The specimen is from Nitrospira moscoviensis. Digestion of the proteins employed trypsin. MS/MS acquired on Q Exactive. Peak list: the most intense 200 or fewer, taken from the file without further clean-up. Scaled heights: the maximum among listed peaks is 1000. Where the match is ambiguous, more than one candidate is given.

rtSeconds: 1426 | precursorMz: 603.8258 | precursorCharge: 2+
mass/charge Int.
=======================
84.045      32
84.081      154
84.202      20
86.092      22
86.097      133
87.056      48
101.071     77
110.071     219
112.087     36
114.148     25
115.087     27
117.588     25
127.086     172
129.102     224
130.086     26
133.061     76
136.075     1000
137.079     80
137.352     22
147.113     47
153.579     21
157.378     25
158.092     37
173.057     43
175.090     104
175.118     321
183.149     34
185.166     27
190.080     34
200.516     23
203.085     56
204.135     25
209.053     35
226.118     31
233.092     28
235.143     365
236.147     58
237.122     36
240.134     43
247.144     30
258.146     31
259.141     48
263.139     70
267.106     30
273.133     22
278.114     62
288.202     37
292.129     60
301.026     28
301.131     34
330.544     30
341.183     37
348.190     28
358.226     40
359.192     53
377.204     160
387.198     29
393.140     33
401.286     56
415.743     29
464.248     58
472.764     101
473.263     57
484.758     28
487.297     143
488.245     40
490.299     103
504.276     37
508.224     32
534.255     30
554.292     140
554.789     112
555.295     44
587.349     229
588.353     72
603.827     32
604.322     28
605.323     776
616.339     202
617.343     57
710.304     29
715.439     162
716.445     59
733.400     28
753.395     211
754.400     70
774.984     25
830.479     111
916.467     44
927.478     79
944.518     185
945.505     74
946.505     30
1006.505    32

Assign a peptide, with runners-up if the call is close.
VYNDKGELLR 99%

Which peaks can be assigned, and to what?
136.075: imm. Y; 235.143: a2; 175.118: y1; 587.349: y5; 944.518: y8; 715.439: y6; 84.081: imm. K-NH3; 554.292: y9++; 86.097: imm. L/I; 554.789: y9++ M+1; 830.479: y7; 472.764: y8++; 137.079: imm. Y M+1; 927.478: y8-NH3; 588.353: y5 M+1; 263.139: b2; 278.114: int YN; 716.445: y6 M+1; 464.248: y8-NH3++; 236.147: a2 M+1; 473.263: y8++ M+1; 401.286: y3; 87.056: imm. N; 555.295: y9++ M+2; 358.226: y6++; 288.202: y2; 158.092: y1-NH3; 112.087: imm. R-NH3; 393.140: int YND; 603.827: prec++; 84.045: imm. E-H2O; 415.743: y7++

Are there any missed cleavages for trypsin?
Cleavage did not occur after K5; the total is 1.

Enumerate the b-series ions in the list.
b2.

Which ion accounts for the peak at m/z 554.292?
The ion observed at m/z 554.292 is y9++. It represents the last 9 residues (YNDKGELLR), charge 2+.

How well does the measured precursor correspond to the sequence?
The theoretical value, m/z 603.8275, yields a relative error of -2.8 ppm.